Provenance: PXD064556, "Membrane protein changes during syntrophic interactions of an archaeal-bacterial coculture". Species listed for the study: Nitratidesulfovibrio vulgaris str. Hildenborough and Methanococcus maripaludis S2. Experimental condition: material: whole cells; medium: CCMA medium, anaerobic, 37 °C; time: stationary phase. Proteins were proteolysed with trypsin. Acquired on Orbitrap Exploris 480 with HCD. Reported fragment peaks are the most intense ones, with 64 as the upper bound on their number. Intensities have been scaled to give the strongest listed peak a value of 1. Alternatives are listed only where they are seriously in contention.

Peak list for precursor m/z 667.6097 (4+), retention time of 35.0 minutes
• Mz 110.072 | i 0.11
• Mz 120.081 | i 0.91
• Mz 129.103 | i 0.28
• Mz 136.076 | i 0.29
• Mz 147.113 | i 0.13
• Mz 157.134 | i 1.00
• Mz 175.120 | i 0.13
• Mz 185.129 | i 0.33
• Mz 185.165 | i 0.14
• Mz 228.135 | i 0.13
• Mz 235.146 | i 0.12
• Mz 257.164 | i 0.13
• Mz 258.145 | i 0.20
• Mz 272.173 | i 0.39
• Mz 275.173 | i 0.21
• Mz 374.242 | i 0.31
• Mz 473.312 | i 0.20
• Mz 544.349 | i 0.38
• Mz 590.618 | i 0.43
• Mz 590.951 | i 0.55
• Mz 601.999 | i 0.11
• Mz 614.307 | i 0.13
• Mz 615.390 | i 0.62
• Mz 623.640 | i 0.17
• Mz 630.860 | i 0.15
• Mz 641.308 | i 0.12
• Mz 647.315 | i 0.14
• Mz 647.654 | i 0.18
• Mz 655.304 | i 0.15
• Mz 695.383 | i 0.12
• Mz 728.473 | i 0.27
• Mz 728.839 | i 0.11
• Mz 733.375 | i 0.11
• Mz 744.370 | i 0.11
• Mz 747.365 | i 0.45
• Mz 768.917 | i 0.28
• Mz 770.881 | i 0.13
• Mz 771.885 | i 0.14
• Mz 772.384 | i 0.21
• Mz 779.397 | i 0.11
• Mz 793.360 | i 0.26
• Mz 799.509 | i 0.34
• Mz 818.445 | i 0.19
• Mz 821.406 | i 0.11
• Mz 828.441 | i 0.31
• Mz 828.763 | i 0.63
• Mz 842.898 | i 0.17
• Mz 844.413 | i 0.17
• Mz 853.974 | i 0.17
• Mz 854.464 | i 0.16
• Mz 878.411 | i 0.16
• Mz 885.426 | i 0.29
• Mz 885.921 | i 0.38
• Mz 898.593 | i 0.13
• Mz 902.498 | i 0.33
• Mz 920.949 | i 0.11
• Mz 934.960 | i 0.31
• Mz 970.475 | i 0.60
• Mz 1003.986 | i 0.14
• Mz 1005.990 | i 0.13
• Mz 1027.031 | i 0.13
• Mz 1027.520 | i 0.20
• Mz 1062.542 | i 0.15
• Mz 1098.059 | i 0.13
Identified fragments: 147.113 y1 +K, 275.173 y2 +Q, 374.242 y3 +V, 473.312 y4 +V, 544.349 y5 +A, 615.390 y6 +A, 728.473 y7 +L, 799.509 y8 +A, 898.593 y9 +V, 828.441 y21 3+, 185.129 b2 +AI, 747.365 b12 2+, 885.426 b14 2+ +FE, 590.618 b14 3+, 934.960 b15 2+ +V, 623.640 b15 3+, 970.475 b16 2+ +A, 647.315 b16 3+, 1027.031 b17 2+ +L, 1062.542 b18 2+ +A, 1098.059 b19 2+ +A, 129.103 y1-H2O, 257.164 y2-H2O, 258.145 y2-NH3, 157.134 a2, 228.135 internal VQ, 110.072 H immonium, 120.081 F immonium, 136.076 Y immonium, 590.951 b14 3+ isotope, 647.654 b16 3+ isotope, 885.921 b14 2+ isotope
Proposed peptide: AIFYREEKGFDHFEVALAAVVQK
Conf.: 0.99
Lower-ranked matches: nothing close
Modifications: none
Chemical formula: C125H187N31O34
Precursor error: +9.0 ppm
Explained intensity: 64%
Protein match: Phosphoenolpyruvate synthase (ppsA, Q6LY97)
Protein positions: 164-186
Taxon: Methanococcus maripaludis
Measured neutral mass: 2666.410 Da